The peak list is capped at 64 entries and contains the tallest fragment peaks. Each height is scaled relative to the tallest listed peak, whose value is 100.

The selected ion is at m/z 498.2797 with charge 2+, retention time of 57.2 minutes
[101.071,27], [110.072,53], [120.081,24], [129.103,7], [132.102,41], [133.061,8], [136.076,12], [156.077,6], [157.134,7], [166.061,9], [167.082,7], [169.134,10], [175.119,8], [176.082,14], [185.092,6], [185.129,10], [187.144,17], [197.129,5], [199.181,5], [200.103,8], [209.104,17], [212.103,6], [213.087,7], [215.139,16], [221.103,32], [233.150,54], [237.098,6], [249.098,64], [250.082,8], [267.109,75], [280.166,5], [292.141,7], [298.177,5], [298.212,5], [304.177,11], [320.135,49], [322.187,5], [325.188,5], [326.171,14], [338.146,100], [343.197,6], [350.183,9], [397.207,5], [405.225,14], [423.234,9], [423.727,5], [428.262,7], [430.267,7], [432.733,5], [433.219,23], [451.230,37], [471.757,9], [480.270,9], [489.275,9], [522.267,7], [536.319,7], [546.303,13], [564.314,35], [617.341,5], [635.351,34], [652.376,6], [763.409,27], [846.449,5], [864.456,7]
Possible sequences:
1. EHALLAQTL 0.99
Modified residues: none
Formula: C44H74N12O14
Neutral mass: 994.545 Da
Termini: one end was not made by the enzyme
Stretches of unproven order: E1-H2
Ions assigned: y1 at 132.10 | y2 at 233.15 | b2 at 267.11 | b3 at 338.15 | b4 at 451.23 | b5 at 564.31 | b6 at 635.35 | b7 at 763.41 | b8 at 864.46 | b8^2 at 432.73 | y2-H2O at 215.14 | y3-H2O at 343.20 | b2-H2O at 249.10 | b3-H2O at 320.14 | b4-H2O at 433.22 | b5-H2O at 546.30 | b6-H2O at 617.34 | b8-H2O at 846.45 | b8-H2O^2 at 423.73 | a4 at 423.23 | a5 at 536.32 | prec-H2O^2 at 489.28 | internal AL-CO at 157.13 | internal AL at 185.13 | internal AQ at 200.10 | internal HA at 209.10 | internal ALL at 298.21 | internal HAL at 322.19 | imm Q at 101.07 | imm H at 110.07

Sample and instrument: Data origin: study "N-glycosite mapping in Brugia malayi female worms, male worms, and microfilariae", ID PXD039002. Taxonomy: Brugia malayi. Sample details: material: microfilariae; time: microfilariae; treatment: PNGase F deglycosylation in 18O water; extract: total tryptic peptides (no enrichment). Peptides were generated by digestion with trypsin. Instrument used: Q Exactive. Fragmentation used: HCD.